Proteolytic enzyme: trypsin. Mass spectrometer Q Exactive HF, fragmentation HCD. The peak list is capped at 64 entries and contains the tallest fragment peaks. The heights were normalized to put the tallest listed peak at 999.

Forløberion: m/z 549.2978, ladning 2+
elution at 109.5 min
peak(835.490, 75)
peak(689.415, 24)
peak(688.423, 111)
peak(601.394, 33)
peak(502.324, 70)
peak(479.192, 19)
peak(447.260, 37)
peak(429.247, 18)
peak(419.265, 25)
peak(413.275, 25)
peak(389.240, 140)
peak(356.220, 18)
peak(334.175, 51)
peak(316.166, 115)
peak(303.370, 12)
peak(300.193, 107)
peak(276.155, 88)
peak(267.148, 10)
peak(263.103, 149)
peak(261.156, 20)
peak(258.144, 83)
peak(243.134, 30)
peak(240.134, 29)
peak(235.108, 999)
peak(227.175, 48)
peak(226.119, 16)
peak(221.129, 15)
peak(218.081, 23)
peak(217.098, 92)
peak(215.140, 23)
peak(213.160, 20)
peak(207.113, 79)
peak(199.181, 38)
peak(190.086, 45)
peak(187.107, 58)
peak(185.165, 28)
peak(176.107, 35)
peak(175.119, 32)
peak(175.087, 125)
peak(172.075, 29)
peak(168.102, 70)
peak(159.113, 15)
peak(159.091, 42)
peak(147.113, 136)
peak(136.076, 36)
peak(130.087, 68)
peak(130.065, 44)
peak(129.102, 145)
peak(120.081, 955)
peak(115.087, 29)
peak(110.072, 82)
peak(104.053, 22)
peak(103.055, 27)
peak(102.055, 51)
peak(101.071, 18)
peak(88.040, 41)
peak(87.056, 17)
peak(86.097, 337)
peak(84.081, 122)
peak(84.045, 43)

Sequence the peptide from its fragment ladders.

With m/z 549.2978 and charge 2+, the precursor has a neutral mass of 1096.581 Da.

Stepping through the y ions from the C-terminus, beginning from water plus a proton (19.018):
y1 147.113: +128.095 = K
y2 276.155: +129.042 = E
y3 389.240: +113.085 = L/I
y4 502.324: +113.084 = L/I
y5 601.394: +99.070 = V
y6 688.423: +87.029 = S
y7 835.490: +147.067 = F
The whole peptide (MH+) lies 262.10 above the last y ion, matching perhaps D + F, or M + M (order unknown)

Reading, N- to C-terminus: <gap 262.10>FSVLLEK (unresolved stretches are given as masses). L is written for L/I.

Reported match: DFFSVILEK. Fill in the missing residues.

262.10 Da is DF, whose residues add up to 262.095.
Peptide mass: 1096.580 Da (calculated).

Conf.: high
Assigned peaks: 84.045 imm. E-18; 84.081 imm. K-17; 86.097 imm. L/I; 88.040 a(1); 102.055 imm. E; 120.081 imm. F; 129.102 y(1)-18; 130.087 y(1)-17; 147.113 y(1); 159.113 int. SV-28; 185.165 int. VI-28; 187.107 int. SV; 199.181 int. IL-28; 213.160 int. VI; 215.140 int. LE-28; 227.175 int. IL; 235.108 a(2); 243.134 int. LE; 258.144 y(2)-18; 263.103 b(2); 276.155 y(2); 300.193 int. SVI; 316.166 int. FSV-18; 334.175 int. FSV; 356.220 int. ILE; 389.240 y(3); 413.275 int. SVIL; 447.260 int. FSVI; 479.192 b(4)-18; 502.324 y(4); 601.394 y(5); 688.423 y(6); 835.490 y(7)